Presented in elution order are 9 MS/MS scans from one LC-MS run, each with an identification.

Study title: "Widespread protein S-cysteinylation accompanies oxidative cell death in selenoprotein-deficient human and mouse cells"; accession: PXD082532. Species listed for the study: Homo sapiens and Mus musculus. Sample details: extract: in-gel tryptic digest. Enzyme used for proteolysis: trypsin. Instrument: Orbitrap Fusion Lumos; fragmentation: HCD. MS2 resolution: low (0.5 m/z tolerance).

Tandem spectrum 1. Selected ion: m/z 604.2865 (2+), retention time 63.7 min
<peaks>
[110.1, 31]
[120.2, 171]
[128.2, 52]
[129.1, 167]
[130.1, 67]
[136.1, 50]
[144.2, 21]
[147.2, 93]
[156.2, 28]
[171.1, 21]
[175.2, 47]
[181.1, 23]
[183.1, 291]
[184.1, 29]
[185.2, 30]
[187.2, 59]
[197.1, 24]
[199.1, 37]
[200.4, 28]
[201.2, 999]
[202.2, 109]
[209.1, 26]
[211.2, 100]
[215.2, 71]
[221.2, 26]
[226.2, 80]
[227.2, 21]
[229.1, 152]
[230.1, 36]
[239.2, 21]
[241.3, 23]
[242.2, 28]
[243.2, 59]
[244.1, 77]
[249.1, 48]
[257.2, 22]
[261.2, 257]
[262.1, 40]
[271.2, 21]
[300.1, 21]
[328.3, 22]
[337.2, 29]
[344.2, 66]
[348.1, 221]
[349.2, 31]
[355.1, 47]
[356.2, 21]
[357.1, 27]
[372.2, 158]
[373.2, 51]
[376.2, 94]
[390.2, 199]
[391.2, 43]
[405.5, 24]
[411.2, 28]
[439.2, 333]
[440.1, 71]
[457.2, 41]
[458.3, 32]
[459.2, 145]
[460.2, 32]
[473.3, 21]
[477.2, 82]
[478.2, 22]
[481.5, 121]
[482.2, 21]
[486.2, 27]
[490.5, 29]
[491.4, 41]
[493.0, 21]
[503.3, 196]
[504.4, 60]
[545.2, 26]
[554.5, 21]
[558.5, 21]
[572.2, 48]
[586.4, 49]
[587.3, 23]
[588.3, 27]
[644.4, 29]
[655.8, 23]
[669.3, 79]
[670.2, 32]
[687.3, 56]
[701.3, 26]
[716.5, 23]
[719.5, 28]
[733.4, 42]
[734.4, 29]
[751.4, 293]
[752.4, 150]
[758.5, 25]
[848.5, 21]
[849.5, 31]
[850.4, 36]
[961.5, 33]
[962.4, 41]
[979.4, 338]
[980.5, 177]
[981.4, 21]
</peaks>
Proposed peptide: EVC[+125.0477]FTIENK
Confidence in the match: high
Close rivals: nothing close
Chemical formula: C53H82N12O18S; Order not fixed by the main ion series: E1-V2, F4-T5
Ions assigned: imm F = 120.2, y1-H2O = 129.1, y1 = 147.2, a2 = 201.2, b2-H2O = 211.2, b2 = 229.1, y2 = 261.2, y3-H2O = 372.2, y6²⁺ = 376.2, y3 = 390.2, y3 M+1 = 391.2, b3-H2O = 439.2, b3-H2O M+1 = 440.1, b3 = 457.2, y7-H2O²⁺ = 481.5, y4 = 503.3, y4 M+1 = 504.4, b5-H2O = 687.3, y6 = 751.4, y6 M+1 = 752.4, y7-H2O = 961.5, y7-NH3 = 962.4, y7 = 979.4, y7 M+1 = 980.5

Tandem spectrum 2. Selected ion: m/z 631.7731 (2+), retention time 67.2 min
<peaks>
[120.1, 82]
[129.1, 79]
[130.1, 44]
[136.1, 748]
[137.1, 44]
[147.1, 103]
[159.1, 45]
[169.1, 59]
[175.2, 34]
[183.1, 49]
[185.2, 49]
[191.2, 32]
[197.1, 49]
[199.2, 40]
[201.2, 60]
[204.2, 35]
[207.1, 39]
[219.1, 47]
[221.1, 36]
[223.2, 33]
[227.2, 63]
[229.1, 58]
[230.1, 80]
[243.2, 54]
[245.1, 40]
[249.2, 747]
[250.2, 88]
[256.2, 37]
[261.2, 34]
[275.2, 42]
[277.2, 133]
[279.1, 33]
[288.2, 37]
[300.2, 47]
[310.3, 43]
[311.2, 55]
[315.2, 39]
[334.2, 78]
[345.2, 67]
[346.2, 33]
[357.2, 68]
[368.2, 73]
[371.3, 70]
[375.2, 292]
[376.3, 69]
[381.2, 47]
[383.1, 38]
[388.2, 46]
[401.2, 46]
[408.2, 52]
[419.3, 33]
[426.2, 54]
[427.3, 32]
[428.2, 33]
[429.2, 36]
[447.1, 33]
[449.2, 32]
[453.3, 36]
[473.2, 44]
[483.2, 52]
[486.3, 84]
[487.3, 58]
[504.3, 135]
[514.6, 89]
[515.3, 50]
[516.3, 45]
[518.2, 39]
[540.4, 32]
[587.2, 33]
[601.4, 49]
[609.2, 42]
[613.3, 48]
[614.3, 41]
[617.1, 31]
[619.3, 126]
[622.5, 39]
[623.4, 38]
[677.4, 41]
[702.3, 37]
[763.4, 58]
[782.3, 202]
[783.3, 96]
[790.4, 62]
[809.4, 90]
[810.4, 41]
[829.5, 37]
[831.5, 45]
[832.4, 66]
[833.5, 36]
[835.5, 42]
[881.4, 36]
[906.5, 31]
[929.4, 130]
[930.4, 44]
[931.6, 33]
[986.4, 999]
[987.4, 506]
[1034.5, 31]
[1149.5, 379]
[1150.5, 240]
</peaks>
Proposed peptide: IYGFYDEC[+125.0477]K
Confidence in the match: high
Close rivals: nothing close
Chemical formula: C59H79N11O18S; Order not fixed by the main ion series: none
Ions assigned: imm F = 120.1, y1-H2O = 129.1, imm Y = 136.1, y1 = 147.1, a2 = 249.2, b2 = 277.2, b3 = 334.2, y2-H2O = 357.2, y2 = 375.2, y2 M+1 = 376.3, a4 = 453.3, y3-H2O = 486.3, y3 = 504.3, y4 = 619.3, y5 = 782.3, y5 M+1 = 783.3, y6 = 929.4, y6 M+1 = 930.4, y7 = 986.4, y7 M+1 = 987.4, y8 = 1149.5, y8 M+1 = 1150.5

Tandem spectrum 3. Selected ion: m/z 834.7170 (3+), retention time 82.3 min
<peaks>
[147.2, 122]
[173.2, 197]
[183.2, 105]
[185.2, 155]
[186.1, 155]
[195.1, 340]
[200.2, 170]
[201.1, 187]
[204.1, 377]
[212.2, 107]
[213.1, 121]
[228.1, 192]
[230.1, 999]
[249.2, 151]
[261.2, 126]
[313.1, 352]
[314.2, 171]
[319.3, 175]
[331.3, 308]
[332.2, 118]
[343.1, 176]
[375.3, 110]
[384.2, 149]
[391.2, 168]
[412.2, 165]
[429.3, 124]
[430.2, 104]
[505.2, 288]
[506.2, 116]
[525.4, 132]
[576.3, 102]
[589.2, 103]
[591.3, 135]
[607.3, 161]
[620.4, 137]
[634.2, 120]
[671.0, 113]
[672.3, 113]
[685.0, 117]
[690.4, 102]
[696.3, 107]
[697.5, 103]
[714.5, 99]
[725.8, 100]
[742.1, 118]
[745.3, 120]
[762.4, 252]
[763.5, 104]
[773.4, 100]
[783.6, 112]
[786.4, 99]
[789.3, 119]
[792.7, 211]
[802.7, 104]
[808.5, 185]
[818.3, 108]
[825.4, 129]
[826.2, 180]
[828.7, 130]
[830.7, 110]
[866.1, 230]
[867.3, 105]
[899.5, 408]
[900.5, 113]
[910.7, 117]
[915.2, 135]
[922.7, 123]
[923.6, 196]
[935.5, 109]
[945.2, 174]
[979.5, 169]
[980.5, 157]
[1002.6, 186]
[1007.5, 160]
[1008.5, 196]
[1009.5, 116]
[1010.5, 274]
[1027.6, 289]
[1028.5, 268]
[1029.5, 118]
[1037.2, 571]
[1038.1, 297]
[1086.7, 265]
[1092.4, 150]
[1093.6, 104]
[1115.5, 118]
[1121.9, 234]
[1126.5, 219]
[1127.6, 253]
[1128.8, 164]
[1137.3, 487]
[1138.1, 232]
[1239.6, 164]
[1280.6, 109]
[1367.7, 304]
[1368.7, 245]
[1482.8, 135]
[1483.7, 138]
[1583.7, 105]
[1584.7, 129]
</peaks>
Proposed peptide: TQTVC[+125.0477]NFTDGALVQHQEWDGK
Confidence in the match: high
Close rivals: nothing close
Chemical formula: C108H160N30O37S; Order not fixed by the main ion series: T1-Q2, C5-N6, G10-A11
Ions assigned: y1 = 147.2, y2 = 204.1, b2-H2O = 212.2, b2-NH3 = 213.1, b2 = 230.1, b3-H2O = 313.1, y3 = 319.3, b3 = 331.3, b4-H2O = 412.2, y4 = 505.2, y4 M+1 = 506.2, y10²⁺ = 620.4, y5 = 634.2, y13²⁺ = 742.1, y6 = 762.4, y6 M+1 = 763.5, y14²⁺ = 792.7, b14²⁺ = 802.7, y15²⁺ = 866.1, y7 = 899.5, y7 M+1 = 900.5, y8-NH3 = 1010.5, y8 = 1027.6, y17²⁺ = 1037.2, y18²⁺ = 1086.7, y9 = 1126.5, y19²⁺ = 1137.3, y10 = 1239.6, y12 = 1367.7, y12 M+1 = 1368.7, y13 = 1482.8, y13 M+1 = 1483.7, y14 = 1583.7, y14 M+1 = 1584.7

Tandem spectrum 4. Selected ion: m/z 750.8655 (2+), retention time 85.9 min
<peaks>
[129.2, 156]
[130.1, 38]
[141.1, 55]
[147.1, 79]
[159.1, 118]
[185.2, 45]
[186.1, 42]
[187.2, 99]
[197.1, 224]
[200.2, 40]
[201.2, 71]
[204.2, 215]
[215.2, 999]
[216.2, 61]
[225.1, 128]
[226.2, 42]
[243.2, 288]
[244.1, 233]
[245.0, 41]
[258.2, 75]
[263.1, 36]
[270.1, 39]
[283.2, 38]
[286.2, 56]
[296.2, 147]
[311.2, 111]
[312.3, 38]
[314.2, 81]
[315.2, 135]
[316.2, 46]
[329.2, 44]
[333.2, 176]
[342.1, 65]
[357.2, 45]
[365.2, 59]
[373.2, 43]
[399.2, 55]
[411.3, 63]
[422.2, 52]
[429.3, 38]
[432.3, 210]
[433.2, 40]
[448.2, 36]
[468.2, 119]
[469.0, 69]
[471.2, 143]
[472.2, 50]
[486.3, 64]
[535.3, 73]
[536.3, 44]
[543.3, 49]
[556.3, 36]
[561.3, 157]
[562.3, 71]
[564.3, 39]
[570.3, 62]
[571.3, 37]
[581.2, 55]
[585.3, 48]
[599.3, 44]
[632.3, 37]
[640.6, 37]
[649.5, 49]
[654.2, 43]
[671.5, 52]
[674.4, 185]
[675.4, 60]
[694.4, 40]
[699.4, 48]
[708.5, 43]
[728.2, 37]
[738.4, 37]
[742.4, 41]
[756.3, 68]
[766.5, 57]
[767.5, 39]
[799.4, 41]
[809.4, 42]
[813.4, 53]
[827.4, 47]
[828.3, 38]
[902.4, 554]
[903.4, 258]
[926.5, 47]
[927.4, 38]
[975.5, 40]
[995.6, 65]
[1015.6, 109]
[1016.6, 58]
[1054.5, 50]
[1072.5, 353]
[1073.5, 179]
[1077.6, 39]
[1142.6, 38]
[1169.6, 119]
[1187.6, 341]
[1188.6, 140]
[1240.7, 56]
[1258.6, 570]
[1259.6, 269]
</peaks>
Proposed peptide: EIADGLC[+125.0477]LEVEGK
Confidence in the match: high
Close rivals: nothing close
Chemical formula: C64H105N15O24S; Order not fixed by the main ion series: E1-I2
Ions assigned: y1-H2O = 129.2, y1 = 147.1, y2-NH3 = 187.2, y2 = 204.2, a2 = 215.2, b2-H2O = 225.1, b2 = 243.2, a3 = 286.2, b3-H2O = 296.2, b3 = 314.2, y3-H2O = 315.2, y3 = 333.2, b4-H2O = 411.3, b4 = 429.3, y4 = 432.3, y4 M+1 = 433.2, b5-H2O = 468.2, b5 = 486.3, y5-H2O = 543.3, y5 = 561.3, y5 M+1 = 562.3, b6 = 599.3, y6 = 674.4, y6 M+1 = 675.4, a7 = 799.4, b7-H2O = 809.4, b7 = 827.4, y7 = 902.4, y7 M+1 = 903.4, y8 = 1015.6, y8 M+1 = 1016.6, y9-H2O = 1054.5, y9 = 1072.5, y9 M+1 = 1073.5, y10-H2O = 1169.6, y10 = 1187.6, y10 M+1 = 1188.6, y11-H2O = 1240.7, y11 = 1258.6, y11 M+1 = 1259.6

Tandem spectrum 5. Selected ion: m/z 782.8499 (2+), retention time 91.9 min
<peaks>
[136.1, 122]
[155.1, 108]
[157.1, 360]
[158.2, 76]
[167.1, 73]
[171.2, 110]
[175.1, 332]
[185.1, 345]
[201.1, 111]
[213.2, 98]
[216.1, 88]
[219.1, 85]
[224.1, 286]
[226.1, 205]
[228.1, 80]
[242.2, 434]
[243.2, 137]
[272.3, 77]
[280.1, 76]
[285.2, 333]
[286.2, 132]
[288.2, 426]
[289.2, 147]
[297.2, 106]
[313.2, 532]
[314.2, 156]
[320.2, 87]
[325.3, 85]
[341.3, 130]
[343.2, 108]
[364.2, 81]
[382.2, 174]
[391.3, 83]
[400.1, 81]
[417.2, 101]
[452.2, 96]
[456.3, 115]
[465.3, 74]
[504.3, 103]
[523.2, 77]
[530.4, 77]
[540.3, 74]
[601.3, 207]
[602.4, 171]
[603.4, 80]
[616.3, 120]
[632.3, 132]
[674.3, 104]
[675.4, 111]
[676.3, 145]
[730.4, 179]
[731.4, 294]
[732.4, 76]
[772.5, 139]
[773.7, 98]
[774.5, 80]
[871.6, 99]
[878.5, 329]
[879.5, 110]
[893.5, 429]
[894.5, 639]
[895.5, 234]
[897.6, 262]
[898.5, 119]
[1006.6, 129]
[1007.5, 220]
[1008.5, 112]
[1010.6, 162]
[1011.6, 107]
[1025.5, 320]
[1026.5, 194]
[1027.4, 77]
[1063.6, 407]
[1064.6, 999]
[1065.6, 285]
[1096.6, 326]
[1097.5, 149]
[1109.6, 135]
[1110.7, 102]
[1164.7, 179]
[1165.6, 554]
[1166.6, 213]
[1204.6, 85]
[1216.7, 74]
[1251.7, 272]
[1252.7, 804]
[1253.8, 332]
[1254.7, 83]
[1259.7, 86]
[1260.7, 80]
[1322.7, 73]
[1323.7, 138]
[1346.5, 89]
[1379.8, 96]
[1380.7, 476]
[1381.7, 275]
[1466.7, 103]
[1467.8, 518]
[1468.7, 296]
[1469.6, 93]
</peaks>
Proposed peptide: MSSYAFFVQTC[+125.0477]R
Confidence in the match: fairly high
Close rivals: nothing close
Chemical formula: C70H101N17O20S2; Order not fixed by the main ion series: M1-S2, T10-C11
Ions assigned: imm Y = 136.1, y1-H2O = 157.1, y1 = 175.1, b2-H2O = 201.1, b2 = 219.1, b3-H2O = 288.2, y3 = 504.3, b5-NH3 = 523.2, b5 = 540.3, y4 = 632.3, y5 = 731.4, y5 M+1 = 732.4, y6 = 878.5, y6 M+1 = 879.5, y7-H2O = 1007.5, y7-H2O M+1 = 1008.5, y7 = 1025.5, y7 M+1 = 1026.5, y8 = 1096.6, y8 M+1 = 1097.5, y9 = 1259.7, y9 M+1 = 1260.7

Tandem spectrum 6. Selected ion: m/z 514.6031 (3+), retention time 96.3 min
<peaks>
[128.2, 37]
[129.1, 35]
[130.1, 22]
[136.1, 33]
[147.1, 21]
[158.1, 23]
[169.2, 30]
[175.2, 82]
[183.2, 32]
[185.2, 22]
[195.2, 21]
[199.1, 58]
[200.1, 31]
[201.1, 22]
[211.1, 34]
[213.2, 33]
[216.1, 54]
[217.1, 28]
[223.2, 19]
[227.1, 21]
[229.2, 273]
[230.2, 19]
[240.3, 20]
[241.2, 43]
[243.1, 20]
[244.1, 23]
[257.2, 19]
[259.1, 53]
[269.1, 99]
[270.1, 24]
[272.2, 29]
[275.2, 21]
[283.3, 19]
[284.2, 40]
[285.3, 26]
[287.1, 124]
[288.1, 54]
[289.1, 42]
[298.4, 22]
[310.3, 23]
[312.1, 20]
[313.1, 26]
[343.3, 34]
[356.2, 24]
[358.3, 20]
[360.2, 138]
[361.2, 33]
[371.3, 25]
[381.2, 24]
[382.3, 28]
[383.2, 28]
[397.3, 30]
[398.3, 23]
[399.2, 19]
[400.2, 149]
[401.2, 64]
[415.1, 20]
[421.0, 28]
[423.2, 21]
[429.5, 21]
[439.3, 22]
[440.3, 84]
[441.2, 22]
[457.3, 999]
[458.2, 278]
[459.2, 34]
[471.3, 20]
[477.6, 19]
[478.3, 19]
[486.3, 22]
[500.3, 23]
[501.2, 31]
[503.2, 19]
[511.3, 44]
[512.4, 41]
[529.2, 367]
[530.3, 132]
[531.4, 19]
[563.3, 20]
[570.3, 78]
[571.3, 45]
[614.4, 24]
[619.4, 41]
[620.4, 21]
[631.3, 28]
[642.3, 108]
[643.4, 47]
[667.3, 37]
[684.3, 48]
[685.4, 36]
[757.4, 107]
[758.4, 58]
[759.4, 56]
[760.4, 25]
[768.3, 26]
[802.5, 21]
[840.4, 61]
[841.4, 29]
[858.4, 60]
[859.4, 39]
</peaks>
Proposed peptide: [+42.0106]-PFLELDTNLPANR
Confidence in the match: high
Close rivals: nothing close
Chemical formula: C69H108N18O22; Order not fixed by the main ion series: P1-F2, A11-N12
Ions assigned: y1 = 175.2, y4²⁺ = 229.2, a2 = 259.1, b2-H2O = 269.1, b2 = 287.1, y3 = 360.2, y3 M+1 = 361.2, b3-H2O = 382.3, b3 = 400.2, y4-NH3 = 440.3, y4-NH3 M+1 = 441.2, y4 = 457.3, y4 M+1 = 458.2, b4 = 529.2, b4 M+1 = 530.3, y5 = 570.3, b5 = 642.3, b5 M+1 = 643.4, b6 = 757.4, b6 M+1 = 758.4, b7 = 858.4, b7 M+1 = 859.4

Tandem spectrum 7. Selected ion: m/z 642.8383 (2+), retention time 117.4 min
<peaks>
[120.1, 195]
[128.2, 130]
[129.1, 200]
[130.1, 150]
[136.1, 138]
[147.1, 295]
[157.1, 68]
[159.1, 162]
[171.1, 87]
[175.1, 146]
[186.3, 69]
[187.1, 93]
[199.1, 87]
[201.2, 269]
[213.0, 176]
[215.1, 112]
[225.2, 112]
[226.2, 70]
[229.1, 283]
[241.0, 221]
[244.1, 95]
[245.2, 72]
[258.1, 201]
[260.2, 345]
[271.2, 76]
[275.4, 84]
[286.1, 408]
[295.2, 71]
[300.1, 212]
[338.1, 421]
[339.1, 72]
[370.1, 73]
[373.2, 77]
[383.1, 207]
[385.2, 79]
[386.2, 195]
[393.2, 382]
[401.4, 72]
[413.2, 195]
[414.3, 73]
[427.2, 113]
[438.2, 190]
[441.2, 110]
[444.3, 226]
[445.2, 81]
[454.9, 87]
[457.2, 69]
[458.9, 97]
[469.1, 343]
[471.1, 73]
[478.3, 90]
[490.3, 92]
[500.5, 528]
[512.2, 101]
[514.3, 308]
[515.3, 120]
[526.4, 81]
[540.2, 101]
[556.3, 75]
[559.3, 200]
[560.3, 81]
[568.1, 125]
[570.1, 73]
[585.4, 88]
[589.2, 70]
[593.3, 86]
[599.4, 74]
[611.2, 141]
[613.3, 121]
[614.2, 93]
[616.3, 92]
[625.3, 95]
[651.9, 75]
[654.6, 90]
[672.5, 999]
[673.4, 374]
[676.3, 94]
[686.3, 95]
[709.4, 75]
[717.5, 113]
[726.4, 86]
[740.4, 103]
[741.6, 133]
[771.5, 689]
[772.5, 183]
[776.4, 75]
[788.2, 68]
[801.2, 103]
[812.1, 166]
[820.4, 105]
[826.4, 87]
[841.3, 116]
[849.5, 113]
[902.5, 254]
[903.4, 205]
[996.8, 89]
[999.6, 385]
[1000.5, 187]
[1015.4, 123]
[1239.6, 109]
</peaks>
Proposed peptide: C[+125.0477]GPMVLDALIK
Confidence in the match: high
Close rivals: nothing close
Chemical formula: C57H97N13O16S2; Order not fixed by the main ion series: C1-G2
Ions assigned: y1-H2O = 129.1, y1 = 147.1, a2 = 258.1, y2 = 260.2, y5-H2O²⁺ = 271.2, b2 = 286.1, y3 = 373.2, b3 = 383.1, y4 = 444.3, y4 M+1 = 445.2, y9²⁺ = 500.5, b4 = 514.3, b4 M+1 = 515.3, y5 = 559.3, y5 M+1 = 560.3, b5 = 613.3, y6 = 672.5, y6 M+1 = 673.4, b6 = 726.4, y7 = 771.5, y7 M+1 = 772.5, b7 = 841.3, y8 = 902.5, y9 = 999.6, y9 M+1 = 1000.5

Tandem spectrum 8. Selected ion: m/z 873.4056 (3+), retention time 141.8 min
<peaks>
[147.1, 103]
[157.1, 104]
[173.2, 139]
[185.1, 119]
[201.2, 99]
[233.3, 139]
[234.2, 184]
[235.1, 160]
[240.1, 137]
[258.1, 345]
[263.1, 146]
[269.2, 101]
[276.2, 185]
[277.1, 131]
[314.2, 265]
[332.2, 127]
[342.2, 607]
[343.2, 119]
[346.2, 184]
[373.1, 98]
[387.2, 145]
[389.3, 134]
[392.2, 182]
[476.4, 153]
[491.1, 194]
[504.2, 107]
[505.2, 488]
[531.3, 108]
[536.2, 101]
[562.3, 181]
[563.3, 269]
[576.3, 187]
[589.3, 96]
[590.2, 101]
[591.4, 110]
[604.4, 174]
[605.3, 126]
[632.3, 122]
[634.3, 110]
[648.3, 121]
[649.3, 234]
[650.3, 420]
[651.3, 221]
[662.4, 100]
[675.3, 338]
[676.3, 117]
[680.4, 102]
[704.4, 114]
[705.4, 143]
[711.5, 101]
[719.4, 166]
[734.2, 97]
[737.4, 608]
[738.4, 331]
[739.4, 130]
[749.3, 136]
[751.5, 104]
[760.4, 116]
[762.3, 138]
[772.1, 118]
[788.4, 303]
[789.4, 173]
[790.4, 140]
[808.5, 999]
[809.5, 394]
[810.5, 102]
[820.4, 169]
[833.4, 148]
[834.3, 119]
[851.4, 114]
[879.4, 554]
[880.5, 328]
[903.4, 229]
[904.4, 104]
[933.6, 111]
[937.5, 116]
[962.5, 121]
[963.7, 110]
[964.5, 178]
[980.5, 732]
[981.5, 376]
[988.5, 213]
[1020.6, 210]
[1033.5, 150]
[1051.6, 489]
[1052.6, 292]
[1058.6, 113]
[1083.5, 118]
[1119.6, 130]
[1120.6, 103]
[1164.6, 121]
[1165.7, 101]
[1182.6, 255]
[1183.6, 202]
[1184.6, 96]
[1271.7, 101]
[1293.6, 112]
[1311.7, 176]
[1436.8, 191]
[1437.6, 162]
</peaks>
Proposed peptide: LC[+125.0477]YVALDFEQEMATAASSSSLEK
Confidence in the match: high
Close rivals: nothing close
Chemical formula: C113H176N26O41S2; Order not fixed by the main ion series: L1-C2, F8-Q10
Ions assigned: y1 = 147.1, y2-H2O = 258.1, y2 = 276.2, a2 = 314.2, b2 = 342.2, y3 = 389.3, y4 = 476.4, b3 = 505.2, y5 = 563.3, b4 = 604.4, y6 = 650.3, y6 M+1 = 651.3, b5 = 675.3, b5 M+1 = 676.3, y7 = 737.4, y7 M+1 = 738.4, a6 = 760.4, b6 = 788.4, b6 M+1 = 789.4, y8 = 808.5, y8 M+1 = 809.5, y9 = 879.4, y9 M+1 = 880.5, b7 = 903.4, b7 M+1 = 904.4, y10-H2O = 962.5, y10 = 980.5, y10 M+1 = 981.5, y11 = 1051.6, y11 M+1 = 1052.6, y12 = 1182.6, y12 M+1 = 1183.6, y13 = 1311.7

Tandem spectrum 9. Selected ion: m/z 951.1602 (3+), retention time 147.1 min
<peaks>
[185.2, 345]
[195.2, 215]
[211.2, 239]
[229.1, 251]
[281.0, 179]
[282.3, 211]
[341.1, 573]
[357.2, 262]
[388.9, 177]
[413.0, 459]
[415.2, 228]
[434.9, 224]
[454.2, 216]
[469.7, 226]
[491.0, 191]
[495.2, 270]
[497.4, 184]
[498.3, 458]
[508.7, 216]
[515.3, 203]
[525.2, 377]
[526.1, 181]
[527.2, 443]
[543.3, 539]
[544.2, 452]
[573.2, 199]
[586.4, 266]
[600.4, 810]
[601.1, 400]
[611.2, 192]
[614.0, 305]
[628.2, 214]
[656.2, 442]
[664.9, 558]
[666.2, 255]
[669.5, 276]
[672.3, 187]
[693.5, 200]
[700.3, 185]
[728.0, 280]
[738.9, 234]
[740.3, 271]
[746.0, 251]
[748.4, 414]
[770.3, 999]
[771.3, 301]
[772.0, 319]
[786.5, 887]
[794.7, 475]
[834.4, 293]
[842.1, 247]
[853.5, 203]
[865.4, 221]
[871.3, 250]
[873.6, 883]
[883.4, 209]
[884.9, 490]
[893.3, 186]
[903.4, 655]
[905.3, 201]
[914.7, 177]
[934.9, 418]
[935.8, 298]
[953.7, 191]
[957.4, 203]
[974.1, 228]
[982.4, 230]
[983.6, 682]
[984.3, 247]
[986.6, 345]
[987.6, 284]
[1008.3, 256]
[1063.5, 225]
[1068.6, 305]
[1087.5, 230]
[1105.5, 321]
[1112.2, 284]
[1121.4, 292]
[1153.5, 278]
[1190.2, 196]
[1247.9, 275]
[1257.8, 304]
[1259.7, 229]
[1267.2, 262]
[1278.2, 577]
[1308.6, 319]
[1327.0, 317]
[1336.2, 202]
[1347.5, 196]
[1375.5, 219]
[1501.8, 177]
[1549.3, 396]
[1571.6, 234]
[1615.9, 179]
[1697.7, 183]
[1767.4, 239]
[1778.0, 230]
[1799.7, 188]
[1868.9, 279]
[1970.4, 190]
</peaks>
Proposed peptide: NLSDLIDLVPSLC[+125.0477]EDLLSSVDQPLK
Confidence in the match: high
Close rivals: nothing close
Chemical formula: C125H207N29O44S; Order not fixed by the main ion series: N1-L5, I6-V9, P10-C13, E14-L16, S19-V20, D21-Q22, P23-K25
Ions assigned: b2-NH3 = 211.2, y3 = 357.2, b5 = 543.3, y5 = 600.4, y12²⁺ = 672.3, b13-H2O²⁺ = 746.0, y7 = 786.5, y8 = 873.6, y16²⁺ = 934.9, b9 = 983.6, y9 = 986.6, b10-NH3 = 1063.5, y16 = 1868.9